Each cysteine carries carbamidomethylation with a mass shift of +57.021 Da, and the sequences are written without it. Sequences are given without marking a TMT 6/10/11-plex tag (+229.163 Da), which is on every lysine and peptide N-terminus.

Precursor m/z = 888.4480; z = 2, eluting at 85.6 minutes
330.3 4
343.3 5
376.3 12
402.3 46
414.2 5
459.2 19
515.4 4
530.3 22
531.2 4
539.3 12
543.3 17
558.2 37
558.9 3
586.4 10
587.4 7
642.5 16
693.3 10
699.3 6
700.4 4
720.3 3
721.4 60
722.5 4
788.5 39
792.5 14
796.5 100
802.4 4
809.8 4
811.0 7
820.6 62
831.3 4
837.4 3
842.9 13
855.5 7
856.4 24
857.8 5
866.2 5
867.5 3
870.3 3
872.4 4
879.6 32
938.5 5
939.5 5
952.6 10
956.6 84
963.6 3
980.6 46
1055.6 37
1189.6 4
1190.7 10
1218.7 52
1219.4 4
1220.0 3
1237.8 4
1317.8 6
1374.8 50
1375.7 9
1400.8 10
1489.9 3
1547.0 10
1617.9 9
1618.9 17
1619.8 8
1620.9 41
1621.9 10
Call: GDGVYVCPCYK
Est. probability: 99%
PTMs: only the fixed ones
Precursor error: +1.5 ppm
Matched intensity: 69%
Bond coverage: 10 of 10
From protein: Dynein heavy chain 8 (PAPYR_5947, A0ABQ8ULL9)
Taxon: Paratrimastix pyriformis
Neutral mass: 1774.881 Da
Peak assignments: 796.5 y4, 956.6 y5, 820.6 b6, 721.4 b5, 1218.7 y7, 1374.8 y9, 980.6 b7, 402.3 b2, 1055.6 y6, 558.2 b4, 879.6 precursor-18^2, 530.3 a4, 459.2 b3, 792.5 a6, 376.3 y1, 539.3 y2, 952.6 a7, 1400.8 b10, 1375.7 y9 13C, 699.3 y3, 1317.8 y8, 939.5 y5-17, 938.5 y5-18, 722.5 b5 13C, 802.4 b6-18, 1237.8 b9, 1489.9 y10

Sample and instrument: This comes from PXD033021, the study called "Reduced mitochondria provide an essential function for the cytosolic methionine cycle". The sample was prepared from Paratrimastix pyriformis. Conditions of this sample: material: cells; tmt channels: differential centrifugation subcellular fractions (LOPIT). The proteins had been digested by trypsin. Mass spectrometer: Orbitrap Fusion. Fragmentation method: CID. Fragments were measured at unit resolution, so match them within 0.5 m/z.